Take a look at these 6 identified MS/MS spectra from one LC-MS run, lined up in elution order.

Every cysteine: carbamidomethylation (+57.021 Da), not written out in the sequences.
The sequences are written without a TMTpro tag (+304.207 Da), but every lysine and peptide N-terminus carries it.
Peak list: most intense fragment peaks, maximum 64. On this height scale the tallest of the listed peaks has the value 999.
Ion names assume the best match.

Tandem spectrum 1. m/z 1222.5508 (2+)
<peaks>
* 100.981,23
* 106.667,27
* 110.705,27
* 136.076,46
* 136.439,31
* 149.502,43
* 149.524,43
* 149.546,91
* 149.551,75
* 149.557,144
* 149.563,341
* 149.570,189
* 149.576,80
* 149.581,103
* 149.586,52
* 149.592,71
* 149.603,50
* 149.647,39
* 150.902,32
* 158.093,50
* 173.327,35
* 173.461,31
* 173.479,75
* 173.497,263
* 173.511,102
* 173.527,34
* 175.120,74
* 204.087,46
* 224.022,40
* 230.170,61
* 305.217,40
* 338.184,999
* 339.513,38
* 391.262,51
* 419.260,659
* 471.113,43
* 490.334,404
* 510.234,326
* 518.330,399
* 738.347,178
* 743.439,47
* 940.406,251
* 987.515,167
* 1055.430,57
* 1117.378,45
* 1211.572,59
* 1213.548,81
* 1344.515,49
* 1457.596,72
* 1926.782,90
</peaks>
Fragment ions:
ion	m/z
y1	175.12
y2	338.18
y4	510.23
y6	738.35
y8	940.41
y9	1055.43
y11	1344.52
y12	1457.60
y16	1926.78
b1	419.26
b2	518.33
b4	743.44
b6	987.52
y1-NH3	158.09
a1	391.26
a2	490.33
p-H2O++	1213.55
imm. Y	136.08
whole tag	305.22
Interpretation: NVPQEDICEDSDIDGDYR (near certain)
PTMs: only the fixed ones; Backbone bonds with an ion: 11 of 17

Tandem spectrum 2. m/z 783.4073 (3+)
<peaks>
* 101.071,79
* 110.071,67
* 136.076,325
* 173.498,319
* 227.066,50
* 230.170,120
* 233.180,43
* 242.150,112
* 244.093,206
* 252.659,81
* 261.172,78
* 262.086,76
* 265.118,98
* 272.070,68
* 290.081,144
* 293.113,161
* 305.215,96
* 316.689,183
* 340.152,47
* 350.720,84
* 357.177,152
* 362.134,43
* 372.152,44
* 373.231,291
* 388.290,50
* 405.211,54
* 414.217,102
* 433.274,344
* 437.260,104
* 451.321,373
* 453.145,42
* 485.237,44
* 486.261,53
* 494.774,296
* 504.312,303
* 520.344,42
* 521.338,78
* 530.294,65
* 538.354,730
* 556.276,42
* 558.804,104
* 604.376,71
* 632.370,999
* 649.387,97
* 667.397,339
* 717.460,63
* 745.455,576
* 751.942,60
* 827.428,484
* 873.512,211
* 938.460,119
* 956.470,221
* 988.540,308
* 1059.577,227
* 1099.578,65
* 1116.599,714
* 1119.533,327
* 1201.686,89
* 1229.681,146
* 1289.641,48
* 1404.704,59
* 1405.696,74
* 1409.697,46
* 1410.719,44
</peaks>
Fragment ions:
ion	m/z
y1	451.32
y2	538.35
y3	667.40
y4	827.43
y4++	414.22
y5	956.47
y6	1119.53
y8	1289.64
b1	433.27
b2	504.31
b3	632.37
b4	745.46
b5	873.51
b6	988.54
b7	1059.58
b8	1116.60
b9	1229.68
y2-H2O	520.34
y3-H2O	649.39
y4-H2O++	405.21
y5-H2O	938.46
b8-NH3	1099.58
a3	604.38
a4	717.46
a9	1201.69
internal-QL	242.15
internal-QD	244.09
internal-EC-CO	262.09
internal-YE-CO	265.12
internal-EC-H2O	272.07
internal-EC	290.08
internal-YE	293.11
internal-LQD	357.18
internal-QDAG	372.15
internal-YEC	453.15
internal-QLQD	485.24
imm. Q	101.07
imm. Y	136.08
whole tag	305.22
Interpretation: QAQLQDAGIYECESK (near certain)
PTMs: only the fixed ones; Backbone bonds with an ion: 14 of 14

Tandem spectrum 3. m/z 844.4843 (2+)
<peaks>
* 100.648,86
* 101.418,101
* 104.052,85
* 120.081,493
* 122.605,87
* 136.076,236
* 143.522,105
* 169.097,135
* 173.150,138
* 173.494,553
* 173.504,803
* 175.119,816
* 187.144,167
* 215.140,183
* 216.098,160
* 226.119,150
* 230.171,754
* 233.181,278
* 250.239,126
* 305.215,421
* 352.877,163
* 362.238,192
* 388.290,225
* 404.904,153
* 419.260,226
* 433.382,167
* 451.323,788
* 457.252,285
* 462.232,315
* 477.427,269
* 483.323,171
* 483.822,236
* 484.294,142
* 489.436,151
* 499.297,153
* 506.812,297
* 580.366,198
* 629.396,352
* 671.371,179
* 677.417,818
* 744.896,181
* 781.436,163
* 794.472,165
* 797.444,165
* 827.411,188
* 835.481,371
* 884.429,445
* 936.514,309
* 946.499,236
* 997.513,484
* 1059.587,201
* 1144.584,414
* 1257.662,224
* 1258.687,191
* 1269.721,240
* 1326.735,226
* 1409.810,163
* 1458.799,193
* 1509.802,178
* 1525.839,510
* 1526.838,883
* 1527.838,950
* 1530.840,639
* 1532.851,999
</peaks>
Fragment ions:
ion	m/z
y1	175.12
y4	462.23
y9	946.50
y10	1059.59
y12	1269.72
y13	1326.74
b1	362.24
b2	419.26
b4	629.40
p-H2O++	835.48
whole tag	305.22
Interpretation: GGPILGNVTISAER (very likely)
PTMs: only the fixed ones; Backbone bonds with an ion: 6 of 13

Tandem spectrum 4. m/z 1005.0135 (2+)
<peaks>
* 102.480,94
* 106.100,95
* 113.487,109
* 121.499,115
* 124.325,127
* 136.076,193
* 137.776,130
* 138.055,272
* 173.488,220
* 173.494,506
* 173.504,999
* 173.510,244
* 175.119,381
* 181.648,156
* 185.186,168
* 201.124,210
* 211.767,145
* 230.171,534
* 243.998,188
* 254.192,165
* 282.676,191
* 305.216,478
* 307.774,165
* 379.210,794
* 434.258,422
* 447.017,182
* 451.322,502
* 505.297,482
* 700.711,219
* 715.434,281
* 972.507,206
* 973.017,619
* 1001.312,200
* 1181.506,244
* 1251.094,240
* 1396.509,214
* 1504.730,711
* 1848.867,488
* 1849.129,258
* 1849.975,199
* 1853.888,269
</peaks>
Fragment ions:
ion	m/z
y1	175.12
y3	379.21
y10	1181.51
y13	1504.73
b1	434.26
b2	505.30
b4	715.43
whole tag	305.22
Interpretation: EAPILQMEQNGDFGR (very likely)
PTMs: only the fixed ones; Backbone bonds with an ion: 6 of 14

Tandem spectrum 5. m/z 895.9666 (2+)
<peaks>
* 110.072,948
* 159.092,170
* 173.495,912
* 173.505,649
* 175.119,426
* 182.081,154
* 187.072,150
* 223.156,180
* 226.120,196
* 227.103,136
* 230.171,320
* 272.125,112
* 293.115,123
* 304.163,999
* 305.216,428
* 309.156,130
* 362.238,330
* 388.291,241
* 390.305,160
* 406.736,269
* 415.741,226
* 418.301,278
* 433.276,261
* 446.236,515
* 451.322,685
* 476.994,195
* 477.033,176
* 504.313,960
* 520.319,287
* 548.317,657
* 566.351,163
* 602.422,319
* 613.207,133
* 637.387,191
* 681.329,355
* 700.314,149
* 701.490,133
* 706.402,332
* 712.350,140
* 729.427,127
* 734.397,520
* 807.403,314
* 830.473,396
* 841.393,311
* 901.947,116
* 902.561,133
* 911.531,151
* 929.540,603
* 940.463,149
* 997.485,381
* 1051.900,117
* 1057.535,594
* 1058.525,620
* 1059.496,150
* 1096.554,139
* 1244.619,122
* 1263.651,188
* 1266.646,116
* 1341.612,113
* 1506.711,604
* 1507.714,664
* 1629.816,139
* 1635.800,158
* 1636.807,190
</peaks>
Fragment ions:
ion	m/z
y1	451.32
y2	566.35
y3	637.39
y6	1057.54
b1	362.24
b2	548.32
b3	734.40
a2	520.32
a3	706.40
imm. W	159.09
whole tag	305.22
Interpretation: GWWPCYADK (near certain)
PTMs: only the fixed ones; Backbone bonds with an ion: 6 of 8
Likely also present: QAPQTVHLPSGETLDVFDAAER, 3+, precursor 895.80. Ions: y1 175.12, y2 304.16, y4 446.24, b2 504.31, b4 729.43, y7 807.40, b5 830.47, b6 929.54, y14 1506.71

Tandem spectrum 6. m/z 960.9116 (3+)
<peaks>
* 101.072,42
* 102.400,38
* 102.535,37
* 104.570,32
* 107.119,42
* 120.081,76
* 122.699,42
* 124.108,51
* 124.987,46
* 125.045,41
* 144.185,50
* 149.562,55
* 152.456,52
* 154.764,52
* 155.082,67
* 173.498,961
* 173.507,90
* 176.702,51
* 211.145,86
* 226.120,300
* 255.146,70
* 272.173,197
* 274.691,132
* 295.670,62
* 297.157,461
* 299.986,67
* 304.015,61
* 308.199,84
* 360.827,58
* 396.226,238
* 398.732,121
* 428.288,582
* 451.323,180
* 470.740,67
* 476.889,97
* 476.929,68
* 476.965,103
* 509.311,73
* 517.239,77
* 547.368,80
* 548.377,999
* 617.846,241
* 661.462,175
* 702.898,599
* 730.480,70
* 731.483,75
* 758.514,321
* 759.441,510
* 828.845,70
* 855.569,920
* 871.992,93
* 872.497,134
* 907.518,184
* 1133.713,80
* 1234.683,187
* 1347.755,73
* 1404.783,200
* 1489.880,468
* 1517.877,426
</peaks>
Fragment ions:
ion	m/z
y1	451.32
y2	548.38
y2++	274.69
y3	661.46
y4	758.51
y5	855.57
y5++	428.29
b8	1234.68
b8++	617.85
b10	1404.78
b10++	702.90
b11	1517.88
b11++	759.44
b13++	871.99
b14++	907.52
a11	1489.88
internal-PL	211.15
internal-PQ	226.12
internal-PQA	297.16
internal-LPP	308.20
internal-GIPQ	396.23
internal-PQAVL	509.31
imm. Q	101.07
imm. F	120.08
b13++ M+1	872.50
Interpretation: RPLEATFDLGIPQAVLPPLPK (near certain)
PTMs: only the fixed ones; Backbone bonds with an ion: 10 of 20

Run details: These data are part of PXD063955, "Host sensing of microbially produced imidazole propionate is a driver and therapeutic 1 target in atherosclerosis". Sample species: Mus musculus. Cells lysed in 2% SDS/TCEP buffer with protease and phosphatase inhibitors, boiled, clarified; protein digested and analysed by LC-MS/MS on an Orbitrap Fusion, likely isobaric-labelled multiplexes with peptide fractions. Protease for the digest: trypsin. Precursors were fragmented using HCD; instrument: Orbitrap Fusion.